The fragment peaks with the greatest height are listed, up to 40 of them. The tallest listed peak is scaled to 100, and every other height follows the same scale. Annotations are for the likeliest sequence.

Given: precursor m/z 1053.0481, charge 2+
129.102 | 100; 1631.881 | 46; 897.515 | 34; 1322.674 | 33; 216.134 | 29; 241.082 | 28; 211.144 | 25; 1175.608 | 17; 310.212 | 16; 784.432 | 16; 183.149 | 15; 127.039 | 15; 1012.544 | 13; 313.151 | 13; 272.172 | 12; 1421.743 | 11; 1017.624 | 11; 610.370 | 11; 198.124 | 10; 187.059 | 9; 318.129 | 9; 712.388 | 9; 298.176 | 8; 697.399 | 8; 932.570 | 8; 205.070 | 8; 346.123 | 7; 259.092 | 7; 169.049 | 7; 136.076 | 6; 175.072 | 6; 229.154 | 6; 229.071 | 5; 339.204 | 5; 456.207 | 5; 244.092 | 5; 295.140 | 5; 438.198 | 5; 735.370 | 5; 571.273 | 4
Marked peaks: 272.172: y2 +PR | 610.370: y5 +PIQ | 697.399: y6 +S | 784.432: y7 +S | 897.515: y8 +I | 1012.544: y9 +D | 1175.608: y10 +Y | 1322.674: y11 +F | 1421.743: y12 +V | 1631.881: y14 +PL | 259.092: b2 +[Acetyl]-TD | 346.123: b3 +S | 571.273: b5 +KP | 241.082: b2-18 | 456.207: b4-18 | 318.129: a3 | 175.072: int SS | 183.149: int PL-28 | 198.124: int SK-18 | 211.144: int PL | 216.134: int SK | 298.176: int SPI | 310.212: int PLV | 339.204: int PIQ | 735.370: int PLVFYD | 136.076: imm(Y)
Best hit: [Acetyl]-TDSKPLVFYDISSPIQPR, probability 99%
PTMs: acetylation on the N-terminus
Elemental formula: C96H149N23O30
Precursor mass error: -1.2 ppm
Explained intensity: 65%
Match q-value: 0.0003
From protein: GST N-terminal domain-containing protein (AA0117_g9309, A0A177D6U3)
Precursor neutral mass: 2104.082 Da
Order not shown by the fragments: T1-D2, P14-Q16, P17-R18

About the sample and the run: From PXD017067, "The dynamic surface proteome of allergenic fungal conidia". Recorded for this sample: organism: Alternaria alternata; material: resting conidia. Cleaved with trypsin. Which instrument? Q Exactive.